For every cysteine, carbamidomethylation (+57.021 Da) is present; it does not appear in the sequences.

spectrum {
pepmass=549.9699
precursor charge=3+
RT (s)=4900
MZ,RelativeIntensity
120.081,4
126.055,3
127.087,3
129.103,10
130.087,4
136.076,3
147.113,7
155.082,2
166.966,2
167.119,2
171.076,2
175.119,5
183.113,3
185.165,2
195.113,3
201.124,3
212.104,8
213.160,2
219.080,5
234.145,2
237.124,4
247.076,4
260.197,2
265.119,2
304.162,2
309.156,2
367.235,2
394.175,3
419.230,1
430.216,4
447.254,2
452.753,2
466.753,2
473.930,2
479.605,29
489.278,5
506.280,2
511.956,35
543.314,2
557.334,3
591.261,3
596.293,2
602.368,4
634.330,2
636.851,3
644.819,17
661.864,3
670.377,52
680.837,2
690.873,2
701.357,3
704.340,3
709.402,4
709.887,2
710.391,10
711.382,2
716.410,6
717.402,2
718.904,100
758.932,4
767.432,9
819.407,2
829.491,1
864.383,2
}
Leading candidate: GGPPPERQINLSNIR
Estimated confidence: 0.99
Alternative assignments: none close
Modified residues: none
Chemical formula: C70H118N24O22
Mass error: +1.6 ppm
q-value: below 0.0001
Species: Mus musculus
Order taken from the database: P5-E6, R7-Q8, S12-I14
Annotated peaks: {"175.12": "y1", "489.28": "y4", "602.37": "y5", "716.41": "y6", "829.49": "y7", "557.33": "y9²⁺", "670.38": "y11²⁺", "718.90": "y12²⁺", "479.61": "y12³⁺", "767.43": "y13²⁺", "511.96": "y13³⁺", "212.10": "b3", "309.16": "b4", "819.41": "b8", "466.75": "b9²⁺", "661.86": "y11-NH3²⁺", "710.39": "y12-NH3²⁺", "127.09": "internal-GP-CO", "155.08": "internal-GP", "167.12": "internal-PP-CO", "183.11": "internal-LS-H2O", "195.11": "internal-PP", "201.12": "internal-LS"}

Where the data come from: Taxonomy: Mus musculus. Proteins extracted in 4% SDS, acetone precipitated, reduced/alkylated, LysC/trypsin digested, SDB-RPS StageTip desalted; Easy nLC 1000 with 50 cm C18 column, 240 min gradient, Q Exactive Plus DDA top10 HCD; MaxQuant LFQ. Experimental condition: material: primary hepatocytes; genotype: liver-specific Cluh knockout. Proteolysis: trypsin. Note that fragmentation was by HCD.